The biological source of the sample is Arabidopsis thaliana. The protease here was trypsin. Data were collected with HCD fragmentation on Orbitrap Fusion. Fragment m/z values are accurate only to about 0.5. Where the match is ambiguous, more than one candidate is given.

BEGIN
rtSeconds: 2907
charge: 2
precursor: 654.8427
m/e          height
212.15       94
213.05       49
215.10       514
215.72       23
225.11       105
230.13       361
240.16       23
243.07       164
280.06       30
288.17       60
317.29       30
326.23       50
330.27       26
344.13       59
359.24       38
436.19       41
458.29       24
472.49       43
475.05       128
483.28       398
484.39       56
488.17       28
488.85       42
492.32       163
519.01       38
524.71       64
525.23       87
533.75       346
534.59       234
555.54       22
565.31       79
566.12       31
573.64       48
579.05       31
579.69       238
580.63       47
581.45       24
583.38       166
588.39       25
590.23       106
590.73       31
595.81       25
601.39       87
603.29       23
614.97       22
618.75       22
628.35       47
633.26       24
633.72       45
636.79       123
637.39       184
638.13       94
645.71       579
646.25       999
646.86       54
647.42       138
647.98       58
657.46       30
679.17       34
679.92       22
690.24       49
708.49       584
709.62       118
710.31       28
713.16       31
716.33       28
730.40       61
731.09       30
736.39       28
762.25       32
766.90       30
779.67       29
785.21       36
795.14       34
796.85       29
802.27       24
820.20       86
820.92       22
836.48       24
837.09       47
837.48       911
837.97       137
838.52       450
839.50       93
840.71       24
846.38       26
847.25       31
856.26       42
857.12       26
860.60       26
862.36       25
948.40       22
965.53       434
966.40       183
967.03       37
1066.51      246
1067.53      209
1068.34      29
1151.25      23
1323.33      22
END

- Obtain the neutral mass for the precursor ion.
  The neutral mass is 1307.671 Da, from (m/z − 1.00728) × 2.

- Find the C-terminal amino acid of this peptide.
  R, that is, arginine.

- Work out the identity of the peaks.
  y2 = 288.17, y4 = 492.32, y6 = 708.49, y7 = 837.48, y8 = 965.53, y8^2 = 483.28, y9 = 1066.51, y9^2 = 533.75, y10^2 = 590.23, b2 = 243.07, b3 = 344.13, b4 = 472.49, b5 = 601.39, b6 = 730.40, b2-18 = 225.11, b3-18 = 326.23, b5-18 = 583.38, a2 = 215.10, precursor-18^2 = 646.25, y6 M+1 = 709.62, y8 M+1 = 966.40, y9 M+1 = 1067.53

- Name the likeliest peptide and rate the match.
  1. ELTKEESGFLR | 99%

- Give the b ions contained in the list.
  b2, b3, b4, b5 and b6.

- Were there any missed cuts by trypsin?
  Total missed: 1 (after K4).